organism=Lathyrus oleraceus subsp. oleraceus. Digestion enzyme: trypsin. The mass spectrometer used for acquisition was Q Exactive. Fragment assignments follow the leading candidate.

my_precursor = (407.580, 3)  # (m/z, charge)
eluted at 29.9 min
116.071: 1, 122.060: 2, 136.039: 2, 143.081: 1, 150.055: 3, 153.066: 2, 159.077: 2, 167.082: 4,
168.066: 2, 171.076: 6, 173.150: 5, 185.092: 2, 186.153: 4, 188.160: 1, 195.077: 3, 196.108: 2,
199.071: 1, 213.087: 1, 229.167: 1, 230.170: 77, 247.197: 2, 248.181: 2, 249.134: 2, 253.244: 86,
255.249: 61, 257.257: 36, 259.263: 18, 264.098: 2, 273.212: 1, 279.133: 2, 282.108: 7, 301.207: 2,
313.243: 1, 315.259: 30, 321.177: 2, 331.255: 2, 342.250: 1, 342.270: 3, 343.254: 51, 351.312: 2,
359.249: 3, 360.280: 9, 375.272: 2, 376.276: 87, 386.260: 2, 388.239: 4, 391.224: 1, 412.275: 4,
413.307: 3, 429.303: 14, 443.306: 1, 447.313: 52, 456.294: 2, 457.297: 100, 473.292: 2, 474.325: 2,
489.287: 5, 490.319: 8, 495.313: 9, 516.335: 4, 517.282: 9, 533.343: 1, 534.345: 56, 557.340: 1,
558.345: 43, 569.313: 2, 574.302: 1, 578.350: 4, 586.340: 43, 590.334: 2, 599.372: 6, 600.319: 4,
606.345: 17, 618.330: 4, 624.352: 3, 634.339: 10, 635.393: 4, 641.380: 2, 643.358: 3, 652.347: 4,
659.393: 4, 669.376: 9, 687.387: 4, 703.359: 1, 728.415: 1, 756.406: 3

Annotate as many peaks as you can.
| m/z | ion |
|---|---|
| 159.077 | int. SA |
| 230.170 | tag ion |
| 315.259 | a1 |
| 343.254 | b1 |
| 359.249 | y1-17 |
| 376.276 | y1 |
| 429.303 | a2 |
| 447.313 | y2 |
| 457.297 | b2 |
| 516.335 | y3-18 |
| 534.345 | y3 |
| 558.345 | a3 |
| 569.313 | b3-17 |
| 586.340 | b3 |
| 635.393 | y4 |
| 659.393 | a4 |
| 669.376 | b4-18 |
| 687.387 | b4 |
| 756.406 | b5-18 |

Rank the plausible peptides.
  (tmt)-INETSAK(tmt) 99%

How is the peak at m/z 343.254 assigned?
Peak at m/z 343.254, assigned b1: the first residue (I), charge 1+.

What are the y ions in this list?
y1, y2, y3 and y4.